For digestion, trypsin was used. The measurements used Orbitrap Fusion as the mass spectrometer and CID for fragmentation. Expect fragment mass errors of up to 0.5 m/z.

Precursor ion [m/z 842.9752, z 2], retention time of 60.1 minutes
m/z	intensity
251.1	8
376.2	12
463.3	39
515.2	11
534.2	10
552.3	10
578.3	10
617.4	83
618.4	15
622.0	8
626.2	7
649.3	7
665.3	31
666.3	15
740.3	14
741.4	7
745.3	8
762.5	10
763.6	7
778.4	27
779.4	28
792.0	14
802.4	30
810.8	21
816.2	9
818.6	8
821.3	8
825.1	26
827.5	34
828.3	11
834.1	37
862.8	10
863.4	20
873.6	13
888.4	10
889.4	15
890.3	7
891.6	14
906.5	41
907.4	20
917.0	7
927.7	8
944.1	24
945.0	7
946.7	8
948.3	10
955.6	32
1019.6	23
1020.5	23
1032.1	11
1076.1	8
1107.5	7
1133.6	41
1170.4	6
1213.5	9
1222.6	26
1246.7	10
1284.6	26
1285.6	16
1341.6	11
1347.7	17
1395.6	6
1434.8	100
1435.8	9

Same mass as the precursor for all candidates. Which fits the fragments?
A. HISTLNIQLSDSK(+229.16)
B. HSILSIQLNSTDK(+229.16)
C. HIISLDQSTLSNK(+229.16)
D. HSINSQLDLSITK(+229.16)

HISTLNIQLSDSK(+229.16) (A). Ion types: b and y; matched: 17 for A, 5 for B, 5 for C and 3 for D.

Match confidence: 99%
Assigned peaks:
mz,ion
1434.8,y(11)
906.5,y(6)
1133.6,y(8)
463.3,y(2)
834.1,prec-H2O++
665.3,y(4)
779.4,b(7)
778.4,y(5)
1222.6,b(11)
1019.6,y(7)
1347.7,y(10)
889.4,b(8)-H2O or y(6)-NH3
376.2,y(1)
552.3,b(5)
534.2,b(5)-H2O
578.3,y(3)
888.4,y(6)-H2O
762.5,b(7)-NH3
1246.7,y(9)
1435.8,y(11) isotope
251.1,b(2)
1107.5,b(10)
649.3,b(6)-NH3